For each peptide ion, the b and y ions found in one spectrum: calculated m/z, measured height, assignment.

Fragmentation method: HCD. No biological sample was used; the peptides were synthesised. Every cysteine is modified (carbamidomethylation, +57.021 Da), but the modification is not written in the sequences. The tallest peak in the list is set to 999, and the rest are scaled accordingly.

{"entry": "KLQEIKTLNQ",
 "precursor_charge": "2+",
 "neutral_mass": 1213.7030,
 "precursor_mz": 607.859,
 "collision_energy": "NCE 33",
 "peakList": [[147.08, 999, "y1"], [261.12, 690, "y2"], [612.37, 452, "b5"], [242.19, 428, "b2"], [603.35, 381, "y5"], [370.24, 262, "b3"], [499.29, 214, "b4"], [973.53, 214, "y8"], [716.43, 190, "y6"], [845.47, 190, "y7"], [954.60, 167, "b8"], [534.82, 143, "b9++"], [1086.62, 143, "y9"], [740.47, 119, "b6"], [1068.64, 95, "b9"], [374.20, 71, "y3"], [475.25, 71, "y4"], [477.80, 71, "b8++"], [841.51, 71, "b7"], [421.26, 48, "b7++"]]}

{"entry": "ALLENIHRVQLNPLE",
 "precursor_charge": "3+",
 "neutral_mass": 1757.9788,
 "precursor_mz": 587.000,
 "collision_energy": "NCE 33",
 "peakList": [[701.40, 999, "b12++"], [644.38, 190, "b11++"], [587.84, 170, "b10++"], [148.06, 160, "y1"], [609.85, 150, "y10++"], [185.13, 90, "b2"], [749.93, 50, "b13++"], [358.20, 30, "y3"], [474.27, 30, "b8++"], [523.81, 30, "b9++"], [261.14, 20, "y2"], [298.21, 20, "b3"], [541.30, 20, "b5"], [553.31, 20, "y9++"], [654.38, 20, "b6"], [791.44, 20, "b7"], [1046.61, 20, "b9"], [427.26, 10, "b4"], [947.54, 10, "b8"]]}

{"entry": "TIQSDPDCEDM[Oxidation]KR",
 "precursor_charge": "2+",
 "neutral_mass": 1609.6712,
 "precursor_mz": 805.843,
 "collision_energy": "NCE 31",
 "peakList": [[1066.43, 999, "y8"], [533.72, 400, "y8++"], [698.78, 340, "y11++"], [1268.49, 290, "y10"], [343.20, 220, "b3"], [215.14, 200, "b2"], [545.26, 160, "b5"], [854.35, 150, "y6"], [1181.46, 140, "y9"], [1396.55, 120, "y11"], [634.75, 100, "y10++"], [175.12, 90, "y1"], [450.25, 90, "y3"], [969.38, 50, "y7"], [565.28, 30, "y4"], [591.23, 30, "y9++"], [430.23, 20, "b4"]]}

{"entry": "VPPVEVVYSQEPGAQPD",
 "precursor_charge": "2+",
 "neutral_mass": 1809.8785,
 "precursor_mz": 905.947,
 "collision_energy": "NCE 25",
 "peakList": [[231.10, 999, "y2"], [1227.63, 440, "b11"], [584.27, 330, "y6"], [720.43, 160, "b7"], [621.36, 150, "b6"], [883.49, 150, "b8"], [1580.80, 130, "b15"], [1098.58, 90, "b10"], [522.29, 80, "b5"], [359.16, 70, "y3"], [1452.74, 70, "b14"], [713.31, 30, "y7"], [970.52, 30, "b9"], [134.04, 20, "y1"], [294.18, 20, "b3"]]}

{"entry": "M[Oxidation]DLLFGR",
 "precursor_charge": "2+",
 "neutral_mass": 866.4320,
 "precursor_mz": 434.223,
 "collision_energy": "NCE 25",
 "peakList": [[492.29, 999, "y4"], [379.21, 959, "y3"], [376.15, 639, "b3"], [263.07, 539, "b2"], [605.38, 400, "y5"], [232.14, 300, "y2"], [720.40, 180, "y6"], [489.24, 60, "b4"], [175.12, 50, "y1"], [303.19, 20, "y5++"], [246.65, 10, "y4++"]]}

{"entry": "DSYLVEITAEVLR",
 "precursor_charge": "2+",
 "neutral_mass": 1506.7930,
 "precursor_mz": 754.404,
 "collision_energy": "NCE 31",
 "peakList": [[930.53, 999, "y8"], [1029.59, 659, "y9"], [366.13, 649, "b3"], [688.40, 480, "y6"], [801.48, 380, "y7"], [479.21, 360, "b4"], [587.35, 210, "y5"], [1142.68, 180, "y10"], [175.12, 120, "y1"], [516.31, 90, "y4"], [578.28, 90, "b5"], [387.27, 70, "y3"], [288.20, 60, "y2"], [707.32, 50, "b6"], [203.07, 40, "b2"], [820.41, 10, "b7"], [1305.74, 10, "y11"]]}

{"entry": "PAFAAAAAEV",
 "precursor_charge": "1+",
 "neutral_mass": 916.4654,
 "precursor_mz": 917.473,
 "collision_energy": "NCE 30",
 "peakList": [[529.28, 999, "b6"], [458.24, 979, "b5"], [387.20, 849, "b4"], [600.31, 679, "b7"], [316.17, 649, "b3"], [169.10, 290, "b2"], [671.35, 220, "b8"], [800.39, 210, "b9"]]}

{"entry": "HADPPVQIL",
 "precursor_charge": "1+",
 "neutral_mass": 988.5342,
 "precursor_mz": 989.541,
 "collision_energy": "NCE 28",
 "peakList": [[666.42, 999, "y6"], [858.45, 160, "b8"], [745.36, 140, "b7"], [617.30, 90, "b6"], [324.13, 80, "b3"], [781.45, 60, "y7"], [421.18, 40, "b4"], [569.37, 40, "y5"], [209.10, 20, "b2"], [373.24, 20, "y3"]]}

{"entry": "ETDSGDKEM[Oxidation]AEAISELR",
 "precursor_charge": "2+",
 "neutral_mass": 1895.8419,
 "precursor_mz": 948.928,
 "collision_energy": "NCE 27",
 "peakList": [[776.37, 999, "y14++"], [288.20, 559, "y2"], [504.28, 509, "y4"], [688.40, 460, "y6"], [833.88, 430, "y15++"], [888.48, 400, "y8"], [1164.56, 360, "y10"], [646.83, 340, "y11++"], [175.12, 290, "y1"], [1035.51, 290, "y9"], [884.41, 280, "y16++"], [817.44, 240, "y7"], [617.36, 210, "y5"], [862.34, 210, "b8"], [732.85, 180, "y13++"], [605.20, 150, "b6"], [1292.65, 120, "y11"], [1393.58, 120, "b13"], [1209.46, 100, "b11"], [417.25, 90, "y3"], [704.34, 90, "y12++"], [1009.38, 70, "b9"], [1609.65, 70, "b15"], [346.12, 50, "b3"], [1080.42, 50, "b10"], [1280.49, 50, "b12"], [231.10, 40, "b2"], [433.16, 30, "b4"], [490.18, 30, "b5"], [1407.68, 30, "y12"], [1464.70, 30, "y13"], [1480.61, 30, "b14"], [697.29, 20, "b13++"]]}